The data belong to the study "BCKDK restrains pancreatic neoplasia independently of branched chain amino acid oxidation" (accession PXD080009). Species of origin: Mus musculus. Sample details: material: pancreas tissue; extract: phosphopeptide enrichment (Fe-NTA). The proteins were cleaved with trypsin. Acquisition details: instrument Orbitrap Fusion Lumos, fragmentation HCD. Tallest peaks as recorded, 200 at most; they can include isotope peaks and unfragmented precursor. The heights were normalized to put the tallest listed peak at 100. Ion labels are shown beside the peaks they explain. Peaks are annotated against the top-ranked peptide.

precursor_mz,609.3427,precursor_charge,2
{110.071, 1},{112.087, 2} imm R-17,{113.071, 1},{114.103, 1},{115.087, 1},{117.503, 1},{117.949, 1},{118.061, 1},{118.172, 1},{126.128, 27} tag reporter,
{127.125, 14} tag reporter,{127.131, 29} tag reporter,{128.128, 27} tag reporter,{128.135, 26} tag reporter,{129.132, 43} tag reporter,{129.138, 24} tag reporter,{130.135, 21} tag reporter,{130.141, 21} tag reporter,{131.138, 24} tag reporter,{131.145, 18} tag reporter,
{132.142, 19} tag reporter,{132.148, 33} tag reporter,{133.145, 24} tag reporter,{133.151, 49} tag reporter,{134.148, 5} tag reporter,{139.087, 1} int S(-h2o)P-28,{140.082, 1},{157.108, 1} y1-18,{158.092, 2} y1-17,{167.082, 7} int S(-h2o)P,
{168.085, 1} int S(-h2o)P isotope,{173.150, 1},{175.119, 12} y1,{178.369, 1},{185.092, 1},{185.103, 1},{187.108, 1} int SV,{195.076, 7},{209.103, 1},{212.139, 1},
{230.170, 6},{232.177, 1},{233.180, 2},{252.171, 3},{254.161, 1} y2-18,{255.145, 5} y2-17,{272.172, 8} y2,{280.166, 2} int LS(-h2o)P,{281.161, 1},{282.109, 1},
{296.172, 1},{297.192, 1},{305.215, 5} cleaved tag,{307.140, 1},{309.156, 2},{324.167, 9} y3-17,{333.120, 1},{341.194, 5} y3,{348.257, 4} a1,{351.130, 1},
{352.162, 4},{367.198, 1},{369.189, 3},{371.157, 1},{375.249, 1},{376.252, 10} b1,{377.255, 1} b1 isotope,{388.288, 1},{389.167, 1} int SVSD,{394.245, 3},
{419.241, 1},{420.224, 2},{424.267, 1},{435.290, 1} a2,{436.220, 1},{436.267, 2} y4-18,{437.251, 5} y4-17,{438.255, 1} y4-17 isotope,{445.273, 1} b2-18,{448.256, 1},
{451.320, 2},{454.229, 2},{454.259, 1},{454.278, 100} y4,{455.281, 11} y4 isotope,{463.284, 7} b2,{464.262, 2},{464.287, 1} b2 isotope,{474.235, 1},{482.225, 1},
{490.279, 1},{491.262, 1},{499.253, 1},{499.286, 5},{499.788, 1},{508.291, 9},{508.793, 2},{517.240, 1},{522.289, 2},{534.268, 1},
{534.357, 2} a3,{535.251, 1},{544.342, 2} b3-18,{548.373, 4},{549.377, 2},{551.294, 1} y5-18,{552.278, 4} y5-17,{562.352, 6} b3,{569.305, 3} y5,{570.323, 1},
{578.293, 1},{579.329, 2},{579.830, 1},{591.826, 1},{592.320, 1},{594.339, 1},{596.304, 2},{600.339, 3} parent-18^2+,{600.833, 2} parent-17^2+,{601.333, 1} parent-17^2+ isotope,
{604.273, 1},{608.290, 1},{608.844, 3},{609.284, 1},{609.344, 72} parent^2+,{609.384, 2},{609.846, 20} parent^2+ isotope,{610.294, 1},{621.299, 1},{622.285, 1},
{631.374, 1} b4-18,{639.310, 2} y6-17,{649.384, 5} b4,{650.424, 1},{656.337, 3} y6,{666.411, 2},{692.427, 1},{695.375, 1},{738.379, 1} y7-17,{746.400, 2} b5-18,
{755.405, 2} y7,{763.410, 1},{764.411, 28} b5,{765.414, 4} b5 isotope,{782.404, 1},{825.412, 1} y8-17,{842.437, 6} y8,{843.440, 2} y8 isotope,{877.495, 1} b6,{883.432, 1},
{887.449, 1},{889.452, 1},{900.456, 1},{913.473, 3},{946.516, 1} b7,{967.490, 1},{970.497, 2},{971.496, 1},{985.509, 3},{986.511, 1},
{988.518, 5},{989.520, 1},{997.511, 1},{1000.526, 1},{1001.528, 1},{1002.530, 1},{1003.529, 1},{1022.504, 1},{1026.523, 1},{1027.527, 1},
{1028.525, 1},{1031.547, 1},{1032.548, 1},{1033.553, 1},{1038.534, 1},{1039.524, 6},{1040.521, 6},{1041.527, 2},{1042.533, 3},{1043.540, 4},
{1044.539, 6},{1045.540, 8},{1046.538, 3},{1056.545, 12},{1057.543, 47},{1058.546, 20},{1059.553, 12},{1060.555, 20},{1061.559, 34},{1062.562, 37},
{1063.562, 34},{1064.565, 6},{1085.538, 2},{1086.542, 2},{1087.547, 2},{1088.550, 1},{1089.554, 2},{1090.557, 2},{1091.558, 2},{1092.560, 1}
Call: (tmtpro)-ASVSDLS(-h2o)PR
Probability correct: 90%
Formula: C46[13C]7H89N13[15N]2O17; Calculated mass: 1216.6736 Da; Precursor mass error: -2.3 ppm; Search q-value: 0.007; From protein: Thyroid hormone receptor-associated protein 3 (Thrap3, Q569Z6); Position in protein: 237-245